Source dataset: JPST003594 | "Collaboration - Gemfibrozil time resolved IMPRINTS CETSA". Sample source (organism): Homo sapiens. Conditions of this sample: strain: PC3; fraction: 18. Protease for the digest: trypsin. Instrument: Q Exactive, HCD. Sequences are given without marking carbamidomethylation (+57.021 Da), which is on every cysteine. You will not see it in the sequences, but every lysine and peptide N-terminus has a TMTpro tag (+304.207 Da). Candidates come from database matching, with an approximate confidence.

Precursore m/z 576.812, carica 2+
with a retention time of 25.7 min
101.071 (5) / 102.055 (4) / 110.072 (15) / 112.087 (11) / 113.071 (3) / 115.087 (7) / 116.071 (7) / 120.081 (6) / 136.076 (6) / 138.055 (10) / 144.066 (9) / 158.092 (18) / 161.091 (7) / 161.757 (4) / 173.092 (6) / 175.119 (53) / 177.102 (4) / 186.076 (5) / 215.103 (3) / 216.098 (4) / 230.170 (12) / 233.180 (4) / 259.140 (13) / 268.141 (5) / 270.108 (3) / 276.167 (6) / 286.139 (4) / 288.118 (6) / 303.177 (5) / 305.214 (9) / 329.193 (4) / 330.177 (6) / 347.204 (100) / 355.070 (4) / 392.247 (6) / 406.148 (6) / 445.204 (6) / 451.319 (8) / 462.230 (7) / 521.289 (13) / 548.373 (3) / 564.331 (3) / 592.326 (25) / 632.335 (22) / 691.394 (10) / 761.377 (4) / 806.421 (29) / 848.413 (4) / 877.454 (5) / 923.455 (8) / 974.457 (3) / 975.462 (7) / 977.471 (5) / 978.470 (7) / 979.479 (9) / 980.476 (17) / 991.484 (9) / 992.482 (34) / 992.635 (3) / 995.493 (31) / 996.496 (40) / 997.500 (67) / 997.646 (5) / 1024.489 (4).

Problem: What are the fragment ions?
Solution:
- E immonium, 102.055
- R-NH3 immonium, 112.087
- y1-NH3, 158.092
- internal AT, 173.092
- y1, 175.119
- internal VD, 215.103
- y2-NH3, 259.140
- internal DAT-H2O, 270.108
- y2, 276.167
- internal AVD, 286.139
- internal DAT, 288.118
- intact tag, 305.214
- y3-H2O, 329.193
- y3-NH3, 330.177
- y3, 347.204
- b1, 392.247
- y4-NH3, 445.204
- y4, 462.230
- b2, 521.289
- a3, 564.331
- b3, 592.326
- y6, 632.335
- b4, 691.394
- y7, 761.377
- b5, 806.421
- b6, 877.454

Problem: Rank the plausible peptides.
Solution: SEAVDATR (near certain)

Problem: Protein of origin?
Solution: Perilipin-3 (PLIN3, O60664), residues 148 to 155.